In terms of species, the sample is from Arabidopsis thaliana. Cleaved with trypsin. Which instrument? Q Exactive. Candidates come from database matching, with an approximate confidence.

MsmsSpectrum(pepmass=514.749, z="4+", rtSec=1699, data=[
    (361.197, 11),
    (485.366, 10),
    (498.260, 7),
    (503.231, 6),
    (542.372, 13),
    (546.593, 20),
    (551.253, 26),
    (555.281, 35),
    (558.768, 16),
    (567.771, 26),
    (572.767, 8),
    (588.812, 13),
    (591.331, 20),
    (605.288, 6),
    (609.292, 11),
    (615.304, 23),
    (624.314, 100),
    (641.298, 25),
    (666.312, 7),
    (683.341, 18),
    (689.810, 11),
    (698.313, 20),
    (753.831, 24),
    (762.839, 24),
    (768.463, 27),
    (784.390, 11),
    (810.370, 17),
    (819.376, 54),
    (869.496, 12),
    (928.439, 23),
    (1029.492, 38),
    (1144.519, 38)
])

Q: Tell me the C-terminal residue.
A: R, that is, arginine.

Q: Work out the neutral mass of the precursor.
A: 2054.967 Da, found by subtracting 1.00728 from the m/z and multiplying the difference by 4.

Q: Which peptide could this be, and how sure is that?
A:
1. AVTFIENHDTGSTQGHWR - almost certain, 99%

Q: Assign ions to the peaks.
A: y2 361.197, y3 498.260, y4 555.281, y5 683.341, y6 784.390, y8 928.439, y9 1029.492, y10 1144.519, y10++ 572.767, y11++ 641.298, y12++ 698.313, y13++ 762.839, y14++ 819.376, y14+++ 546.593, y5-NH3 666.312, y12-NH3++ 689.810, y13-H2O++ 753.831, y14-H2O++ 810.370